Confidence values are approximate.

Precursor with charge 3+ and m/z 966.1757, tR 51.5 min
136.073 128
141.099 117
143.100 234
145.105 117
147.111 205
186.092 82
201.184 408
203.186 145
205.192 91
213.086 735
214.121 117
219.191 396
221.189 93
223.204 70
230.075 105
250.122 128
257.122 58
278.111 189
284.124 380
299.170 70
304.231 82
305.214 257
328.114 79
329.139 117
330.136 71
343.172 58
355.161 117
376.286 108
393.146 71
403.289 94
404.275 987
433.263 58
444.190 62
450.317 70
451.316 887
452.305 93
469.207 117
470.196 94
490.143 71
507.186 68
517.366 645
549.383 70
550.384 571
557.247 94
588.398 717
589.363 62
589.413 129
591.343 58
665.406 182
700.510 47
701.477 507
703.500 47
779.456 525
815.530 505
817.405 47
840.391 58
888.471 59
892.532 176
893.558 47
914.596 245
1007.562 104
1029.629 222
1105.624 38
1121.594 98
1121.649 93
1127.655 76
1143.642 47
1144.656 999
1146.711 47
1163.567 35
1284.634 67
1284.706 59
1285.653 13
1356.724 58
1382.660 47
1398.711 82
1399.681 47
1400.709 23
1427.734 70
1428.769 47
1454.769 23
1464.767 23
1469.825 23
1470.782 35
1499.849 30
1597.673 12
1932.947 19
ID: [iTRAQ8plex]-VIAINVDDPDAANYNDINDVK[iTRAQ8plex]
P(correct): 0.99
Mods: an iTRAQ 8-plex tag on the N-terminus and an iTRAQ 8-plex tag on K21
Formula: C112[13C]14H202N32[15N]2O43
Theoretical neutral mass: 2895.5075 Da
Intensity explained: 65%
Cleavages seen: 17 of 20
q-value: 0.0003
From protein: Inorganic pyrophosphatase (PPA1, Q15181)
Precursor neutral mass: 2895.505 Da
Interpreted peaks: 451.316 = y1; 550.384 = y2; 665.406 = y3; 779.456 = y4; 892.532 = y5; 1007.562 = y6; 1121.594 = y7; 1398.711 = y9; 404.275 = b1; 517.366 = b2; 588.398 = b3; 701.477 = b4; 815.530 = b5; 914.596 = b6; 1029.629 = b7; 1144.656 = b8; 1356.724 = b10; 376.286 = a1; 213.086 = int DP; 230.075 = int ND; 257.122 = int AAN; 278.111 = int NY; 284.124 = int PDA; 299.170 = int AIN; 328.114 = int DDP; 355.161 = int PDAA; 136.073 = Y immonium

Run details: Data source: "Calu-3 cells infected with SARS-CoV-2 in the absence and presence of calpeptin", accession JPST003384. Taxonomy: Homo sapiens. Conditions of this sample: strain: Calu-3; material: cells. The protease used was trypsin. Data acquired on TripleTOF 5600.